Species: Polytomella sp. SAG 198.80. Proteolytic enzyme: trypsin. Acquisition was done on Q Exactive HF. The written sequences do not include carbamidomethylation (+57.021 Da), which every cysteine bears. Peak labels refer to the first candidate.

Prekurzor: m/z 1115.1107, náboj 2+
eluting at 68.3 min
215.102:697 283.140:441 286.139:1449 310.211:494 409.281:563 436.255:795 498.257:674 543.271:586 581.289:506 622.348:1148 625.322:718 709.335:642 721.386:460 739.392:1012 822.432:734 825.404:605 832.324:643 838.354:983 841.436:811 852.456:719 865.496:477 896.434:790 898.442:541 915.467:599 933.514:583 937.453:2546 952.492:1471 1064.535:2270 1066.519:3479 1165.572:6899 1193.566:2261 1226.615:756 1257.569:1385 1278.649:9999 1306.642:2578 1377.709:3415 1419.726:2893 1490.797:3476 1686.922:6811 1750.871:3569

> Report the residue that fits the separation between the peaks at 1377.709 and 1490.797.
The distance between the peaks is 113.088, which fits the residue mass of leucine or isoleucine (L/I), 113.084.

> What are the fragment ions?
436.255,y4
622.348,y6 +SV
822.432,y8 +AE
937.453,y9 +D
1066.519,y10 +E
1165.572,y11 +V
1278.649,y12 +L
1377.709,y13 +V
1490.797,y14 +L
1686.922,y16 +PV
215.102,b2 +DV
286.139,b3 +A
543.271,b6 +LGS
739.392,b8 +PV
721.386,b8-H2O
310.211,int PVL
409.281,int PVLV

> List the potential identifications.
1. DVALGSPVLVLVEDAESVAAFK - 0.90

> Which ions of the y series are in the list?
y4, y6, y8, y9, y10, y11, y12, y13, y14 and y16.

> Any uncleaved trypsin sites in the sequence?
No site was missed.

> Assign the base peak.
The identity of the m/z 1278.649 peak is y12: the last 12 residues (LVEDAESVAAFK), charge 1+.

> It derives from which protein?
Acetyltransferase component of pyruvate dehydrogenase complex (PPAR00522_LOCUS18700, A0A7S0YMC2, Polytomella parva), residues 112 to 133.